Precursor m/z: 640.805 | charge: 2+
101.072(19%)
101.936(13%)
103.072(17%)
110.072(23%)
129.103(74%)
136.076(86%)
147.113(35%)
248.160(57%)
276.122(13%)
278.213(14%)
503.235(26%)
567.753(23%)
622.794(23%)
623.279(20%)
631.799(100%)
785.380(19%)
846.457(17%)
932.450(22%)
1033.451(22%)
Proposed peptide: YGQFDREHTK
Confidence in the match: good, 90%
Bonds covered: 3 of 9
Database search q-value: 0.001
Residues whose order the peaks leave open: Y1-Q3, F4-H8
Peak identities:
101.072: imm(Q)
110.072: imm(H)
129.103: y1-18
136.076: imm(Y)
147.113: y1
248.160: y2
567.753: b9(2+)
631.799: parent-18(2+)
932.450: y7
1033.451: b8

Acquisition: The biological material was derived from Homo sapiens. Protein digestion was performed with trypsin. Mass spectrometer: Q Exactive HF.